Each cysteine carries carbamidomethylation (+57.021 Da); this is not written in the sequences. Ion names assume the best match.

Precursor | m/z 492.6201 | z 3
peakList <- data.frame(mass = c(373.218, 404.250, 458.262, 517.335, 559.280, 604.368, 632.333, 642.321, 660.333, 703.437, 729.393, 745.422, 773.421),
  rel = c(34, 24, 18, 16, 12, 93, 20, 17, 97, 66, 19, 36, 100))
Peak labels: 404.250 [y3], 517.335 [y4], 604.368 [y5], 703.437 [y6], 559.280 [b5], 660.333 [b6], 773.421 [b7], 642.321 [b6-H2O], 632.333 [a6], 745.422 [a7], 458.262 [SLKE internal]
Call: SSLRDTIVSLKEK, firm, 99%
PTMs: none; Formula: C63H114N18O22; Monoisotopic mass: 1474.8355 Da; Mass error: +2.0 ppm; Share of listed intensity explained: 90%; Backbone bonds with an ion: 6 of 12; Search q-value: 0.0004; Measured neutral mass: 1474.838 Da

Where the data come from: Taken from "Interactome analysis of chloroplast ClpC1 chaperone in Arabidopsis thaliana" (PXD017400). The sample derives from Arabidopsis thaliana. Sample details: material: rosette leaf, StrepTactin affinity eluate. Digestion: trypsin. Measured on Q Exactive.